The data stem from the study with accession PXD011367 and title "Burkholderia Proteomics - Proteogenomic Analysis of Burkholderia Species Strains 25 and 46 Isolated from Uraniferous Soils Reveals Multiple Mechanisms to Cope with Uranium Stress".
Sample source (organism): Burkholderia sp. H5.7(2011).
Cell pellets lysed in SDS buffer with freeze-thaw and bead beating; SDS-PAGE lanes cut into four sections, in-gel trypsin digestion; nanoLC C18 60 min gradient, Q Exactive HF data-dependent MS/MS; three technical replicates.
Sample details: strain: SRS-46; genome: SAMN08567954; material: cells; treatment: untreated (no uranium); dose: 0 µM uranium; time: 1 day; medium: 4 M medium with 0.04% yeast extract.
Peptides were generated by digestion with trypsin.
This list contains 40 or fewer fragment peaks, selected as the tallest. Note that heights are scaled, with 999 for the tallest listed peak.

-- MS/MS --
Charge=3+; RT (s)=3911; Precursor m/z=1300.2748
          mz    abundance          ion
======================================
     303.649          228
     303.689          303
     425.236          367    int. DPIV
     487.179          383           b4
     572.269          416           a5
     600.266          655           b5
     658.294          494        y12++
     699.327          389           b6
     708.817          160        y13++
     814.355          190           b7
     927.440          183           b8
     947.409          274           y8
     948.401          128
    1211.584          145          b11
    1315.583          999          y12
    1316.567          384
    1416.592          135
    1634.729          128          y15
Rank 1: [Gln->pyro-Glu]-QYDPIVDLVQGVTADNYFGSVFATPGDVDNNDNSLR
Conf.: fairly confident, 90%
Chemical formula: C171H252N44O61
Monoisotopic mass: 3897.7970 Da
Mass error: +1.4 ppm
Explained intensity: 80%
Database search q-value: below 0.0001
Measured neutral mass: 3897.803 Da
Stretches of unproven order: Q1-P4, V9-G11, V12-V21, F22-A23, P25-V28, D29-R36